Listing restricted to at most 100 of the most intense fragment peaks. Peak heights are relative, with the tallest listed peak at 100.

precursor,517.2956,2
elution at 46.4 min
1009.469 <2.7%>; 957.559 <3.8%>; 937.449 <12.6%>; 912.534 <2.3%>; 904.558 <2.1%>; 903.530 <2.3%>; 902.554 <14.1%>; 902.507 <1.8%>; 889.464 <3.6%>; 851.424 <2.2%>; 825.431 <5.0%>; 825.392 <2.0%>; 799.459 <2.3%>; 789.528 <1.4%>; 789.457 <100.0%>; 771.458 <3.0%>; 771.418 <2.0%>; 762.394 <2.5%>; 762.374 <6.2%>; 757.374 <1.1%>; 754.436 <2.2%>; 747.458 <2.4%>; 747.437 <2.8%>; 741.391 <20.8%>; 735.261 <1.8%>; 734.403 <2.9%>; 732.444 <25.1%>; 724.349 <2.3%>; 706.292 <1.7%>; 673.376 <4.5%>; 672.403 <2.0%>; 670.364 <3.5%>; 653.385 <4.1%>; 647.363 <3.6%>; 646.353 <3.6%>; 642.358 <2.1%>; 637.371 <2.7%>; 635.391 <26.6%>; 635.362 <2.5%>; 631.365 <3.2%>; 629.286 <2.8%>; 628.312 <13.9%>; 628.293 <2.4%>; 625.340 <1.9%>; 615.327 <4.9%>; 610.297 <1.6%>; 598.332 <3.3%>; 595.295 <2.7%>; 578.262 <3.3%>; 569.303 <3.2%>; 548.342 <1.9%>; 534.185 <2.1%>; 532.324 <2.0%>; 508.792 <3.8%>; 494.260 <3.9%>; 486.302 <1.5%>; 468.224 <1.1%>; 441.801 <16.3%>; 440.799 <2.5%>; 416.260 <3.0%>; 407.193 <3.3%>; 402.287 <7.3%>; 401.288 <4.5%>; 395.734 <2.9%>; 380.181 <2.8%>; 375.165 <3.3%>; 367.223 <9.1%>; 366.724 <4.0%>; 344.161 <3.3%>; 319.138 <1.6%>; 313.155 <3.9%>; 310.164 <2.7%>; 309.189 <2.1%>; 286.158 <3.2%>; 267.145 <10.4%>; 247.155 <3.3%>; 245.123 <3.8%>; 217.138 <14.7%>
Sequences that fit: {"MLGPSFLLR": "near certain, 99%"}
PTMs: none; Matched intensity: 43%; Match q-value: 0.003; Protein's organism: Caulobacter vibrioides; Precursor neutral mass: 1032.577 Da
Labelled peaks:
  217.138 a2+
  309.189 y5-H2O++
  366.724 y6++
  401.288 y3+
  468.224 b5-H2O+
  508.792 parent-NH3++
  635.391 y5+
  732.444 y6+
  771.458 y7-H2O+
  789.457 y7+
  902.554 y8+

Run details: Organism: Caulobacter vibrioides NA1000. Recorded for this sample: strain: NA1000; medium: PYE. The proteins underwent trypsin digestion. Mass spectrometer used: timsTOF Pro.